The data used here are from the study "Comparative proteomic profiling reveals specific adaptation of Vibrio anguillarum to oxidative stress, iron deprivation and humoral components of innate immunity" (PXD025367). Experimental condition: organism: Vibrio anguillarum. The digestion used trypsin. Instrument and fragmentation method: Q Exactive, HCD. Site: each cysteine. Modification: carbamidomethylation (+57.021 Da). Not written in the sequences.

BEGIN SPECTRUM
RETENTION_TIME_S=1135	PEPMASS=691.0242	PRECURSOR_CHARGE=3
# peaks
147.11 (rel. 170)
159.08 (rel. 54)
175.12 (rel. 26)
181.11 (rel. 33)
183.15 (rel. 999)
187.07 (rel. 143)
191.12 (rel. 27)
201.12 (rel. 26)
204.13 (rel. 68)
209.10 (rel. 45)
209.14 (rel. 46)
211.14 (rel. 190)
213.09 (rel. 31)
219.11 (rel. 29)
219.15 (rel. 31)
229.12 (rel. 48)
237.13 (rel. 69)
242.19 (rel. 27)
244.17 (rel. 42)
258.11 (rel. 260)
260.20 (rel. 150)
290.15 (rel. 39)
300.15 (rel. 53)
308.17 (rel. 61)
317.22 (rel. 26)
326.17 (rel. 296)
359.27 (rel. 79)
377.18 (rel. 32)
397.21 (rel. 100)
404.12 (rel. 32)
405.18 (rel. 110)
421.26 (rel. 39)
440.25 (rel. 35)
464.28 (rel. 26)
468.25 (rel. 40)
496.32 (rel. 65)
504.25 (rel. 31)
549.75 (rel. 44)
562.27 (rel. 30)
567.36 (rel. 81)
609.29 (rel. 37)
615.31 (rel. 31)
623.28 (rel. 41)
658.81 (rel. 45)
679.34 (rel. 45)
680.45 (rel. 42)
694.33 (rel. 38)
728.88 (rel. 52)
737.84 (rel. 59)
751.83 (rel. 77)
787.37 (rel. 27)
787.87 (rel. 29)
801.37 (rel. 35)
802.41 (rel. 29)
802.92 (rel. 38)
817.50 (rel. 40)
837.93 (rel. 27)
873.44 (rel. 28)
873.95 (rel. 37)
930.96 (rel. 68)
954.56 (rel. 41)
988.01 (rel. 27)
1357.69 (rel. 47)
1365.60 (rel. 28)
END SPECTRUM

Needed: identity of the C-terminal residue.
K (lysine).

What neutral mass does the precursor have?
With 1.00728 as the proton mass, (m/z − 1.00728) × 3 = 2070.051 Da.

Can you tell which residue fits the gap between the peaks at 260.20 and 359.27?
The gap amounts to 99.07; the matching residue is valine (V) at residue mass 99.07.

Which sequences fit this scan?
  PIDAAFVCQDHHIAHVIK - 99%

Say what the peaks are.
y1 147.11, y2 260.20, y3 359.27, y4 496.32, y5 567.36, y6 680.45, y7 817.50, y8 954.56, y11 1357.69, y11++ 679.34, y12++ 728.88, y13++ 802.41, y14++ 837.93, y15++ 873.44, y16++ 930.96, b2 211.14, b3 326.17, b4 397.21, b5 468.25, b6 615.31, y2-H2O 242.19, a2 183.15, a5 440.25, internal DA-CO 159.08, internal AH-CO 181.11, internal DA 187.07, internal AF-CO 191.12, internal ID-CO 201.12, internal AH 209.10, internal HV-CO 209.14, internal AF 219.11, internal ID 229.12, internal HV 237.13, internal DAA 258.11, internal AAF 290.15, internal IDA 300.15, internal AHV 308.17, internal CQD 404.12, internal DAAF 405.18, internal IAHV 421.26, y13++ isotope 802.92, y15++ isotope 873.95

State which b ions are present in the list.
b2, b3, b4, b5 and b6.